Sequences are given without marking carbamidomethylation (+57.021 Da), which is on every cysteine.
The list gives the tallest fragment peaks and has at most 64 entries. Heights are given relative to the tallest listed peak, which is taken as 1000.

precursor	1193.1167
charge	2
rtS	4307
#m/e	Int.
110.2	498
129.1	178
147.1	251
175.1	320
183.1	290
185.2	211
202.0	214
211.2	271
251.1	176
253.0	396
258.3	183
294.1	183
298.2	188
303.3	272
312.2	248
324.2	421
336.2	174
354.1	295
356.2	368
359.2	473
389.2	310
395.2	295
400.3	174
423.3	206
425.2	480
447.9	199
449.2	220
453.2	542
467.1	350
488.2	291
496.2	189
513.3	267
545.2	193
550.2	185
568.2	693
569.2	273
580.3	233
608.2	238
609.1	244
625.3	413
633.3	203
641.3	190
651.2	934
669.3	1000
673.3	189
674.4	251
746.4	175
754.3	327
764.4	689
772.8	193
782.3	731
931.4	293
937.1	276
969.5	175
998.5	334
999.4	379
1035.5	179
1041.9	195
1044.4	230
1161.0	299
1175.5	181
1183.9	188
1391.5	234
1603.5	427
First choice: TTLHDTIPDYALIGTNNADIAR (90%)
Molecular formula: C103H165N29O36
Calculated monoisotopic mass: 2384.1972 Da
Bonds covered: 9 of 21
Taxon: Salmonella phage
Neutral mass: 2384.219 Da
Residues the ladder does not order: T1-L3, P8-L12, G14-N17, A18-D19, I20-R22
Assigned peaks: 669.3 = b6; 651.2 = b6-H2O; 782.3 = b7; 568.2 = b5; 764.4 = b7-H2O; 453.2 = b4; 110.2 = imm H; 425.2 = a4; 359.2 = y3; 754.3 = a7 or y14++; 175.1 = y1 or a2; 931.4 = y9; 569.2 = b5 13C; 1044.4 = y10; 545.2 = y5; 641.3 = a6 or y6-H2O; 298.2 = b3-H2O; 1183.9 = p-H2O++; 550.2 = b5-H2O; 1035.5 = y19++

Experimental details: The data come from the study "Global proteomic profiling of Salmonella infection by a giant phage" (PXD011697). Taxonomy: Salmonella phage SPN3US. Sample details: material: cells; medium: M9CA medium with glucose. The protease used was trypsin. Instrument of acquisition: Orbitrap Fusion Lumos. Fragment m/z values are accurate only to about 0.5.